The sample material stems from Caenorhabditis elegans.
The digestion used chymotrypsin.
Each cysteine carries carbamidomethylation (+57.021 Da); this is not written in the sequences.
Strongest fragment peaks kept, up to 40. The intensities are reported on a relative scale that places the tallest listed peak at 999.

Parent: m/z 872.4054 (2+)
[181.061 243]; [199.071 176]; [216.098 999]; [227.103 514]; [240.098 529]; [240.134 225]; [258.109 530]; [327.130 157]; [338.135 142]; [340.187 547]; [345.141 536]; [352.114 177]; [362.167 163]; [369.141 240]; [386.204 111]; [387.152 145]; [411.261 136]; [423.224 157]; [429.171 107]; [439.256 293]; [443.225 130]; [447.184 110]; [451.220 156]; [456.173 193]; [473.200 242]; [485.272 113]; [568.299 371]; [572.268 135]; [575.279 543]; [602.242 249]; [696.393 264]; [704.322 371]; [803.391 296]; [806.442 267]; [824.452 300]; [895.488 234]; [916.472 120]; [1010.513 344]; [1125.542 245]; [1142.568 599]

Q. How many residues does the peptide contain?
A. A total of 15 residues.

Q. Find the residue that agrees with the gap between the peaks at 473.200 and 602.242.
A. Observed difference: 129.042. Matching residue: glutamate (E). Residue mass: 129.043.

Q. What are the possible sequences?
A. SQEQEPEIVEKQADN (confidence 0.99)

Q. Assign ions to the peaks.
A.
mz,ion
447.184,y4
575.279,y5 +K
704.322,y6 +E
803.391,y7 +V
916.472,y8 +I
1142.568,y10 +PE
216.098,b2 +SQ
345.141,b3 +E
473.200,b4 +Q
602.242,b5 +E
429.171,y4-18
1125.542,y10-17
199.071,b2-17
327.130,b3-18
456.173,b4-17
227.103,int. EP
240.098,int. QE-18
258.109,int. QE
340.187,int. PEI
369.141,int. EQE-18
386.204,int. EKQ
387.152,int. EQE
439.256,int. PEIV
443.225,int. KQAD
485.272,int. VEKQ
568.299,int. PEIVE
696.393,int. PEIVEK

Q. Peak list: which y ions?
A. y4, y5, y6, y7, y8 and y10.